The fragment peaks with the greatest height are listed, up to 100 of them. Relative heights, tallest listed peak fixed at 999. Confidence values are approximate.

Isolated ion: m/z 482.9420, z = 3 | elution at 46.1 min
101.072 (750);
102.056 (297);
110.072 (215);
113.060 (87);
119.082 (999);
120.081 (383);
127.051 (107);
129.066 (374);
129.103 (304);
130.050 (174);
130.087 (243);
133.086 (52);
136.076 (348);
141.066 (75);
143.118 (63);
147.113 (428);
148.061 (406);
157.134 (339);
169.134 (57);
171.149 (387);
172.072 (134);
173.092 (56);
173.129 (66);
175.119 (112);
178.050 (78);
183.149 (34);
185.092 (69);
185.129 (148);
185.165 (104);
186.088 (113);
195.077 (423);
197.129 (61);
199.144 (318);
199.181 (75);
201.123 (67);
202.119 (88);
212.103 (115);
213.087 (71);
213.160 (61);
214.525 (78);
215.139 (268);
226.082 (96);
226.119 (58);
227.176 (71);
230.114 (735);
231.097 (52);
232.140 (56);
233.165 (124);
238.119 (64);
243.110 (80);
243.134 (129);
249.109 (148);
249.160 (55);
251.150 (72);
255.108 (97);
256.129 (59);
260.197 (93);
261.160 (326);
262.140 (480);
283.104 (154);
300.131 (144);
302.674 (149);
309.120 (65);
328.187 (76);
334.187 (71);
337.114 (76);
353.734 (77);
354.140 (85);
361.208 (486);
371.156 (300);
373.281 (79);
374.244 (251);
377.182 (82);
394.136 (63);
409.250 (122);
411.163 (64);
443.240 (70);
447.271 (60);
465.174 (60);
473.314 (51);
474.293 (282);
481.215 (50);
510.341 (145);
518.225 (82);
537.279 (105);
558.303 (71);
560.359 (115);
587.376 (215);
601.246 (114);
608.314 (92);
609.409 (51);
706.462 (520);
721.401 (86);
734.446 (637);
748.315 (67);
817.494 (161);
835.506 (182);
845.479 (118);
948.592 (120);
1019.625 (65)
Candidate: GAGNQAIEPVHLLK (confidence 99%)
Backbone bonds with an ion: 12 of 13
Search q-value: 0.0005
Observed mass: 1445.804 Da
Peak assignments: 147.113 y1, 260.197 y2, 373.281 y3, 510.341 y4, 609.409 y5, 706.462 y6, 353.734 y6(2+), 835.506 y7, 948.592 y8, 1019.625 y9, 129.066 b2, 186.088 b3, 300.131 b4, 129.103 y1-H2O, 130.087 y1-NH3, 817.494 y7-H2O, 409.250 y7-H2O(2+), 283.104 b4-NH3, 411.163 b5-NH3, 481.215 b6-H2O, 101.072 a2, 243.110 int. AGN, 334.187 int. PVH, 447.271 int. PVHL, 560.359 int. PVHLL, 102.056 immonium E, 110.072 immonium H

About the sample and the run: Conditions of this sample: organism: mouse gut metagenome; material: faeces. Digest: trypsin. Data were collected with HCD fragmentation on Q Exactive HF.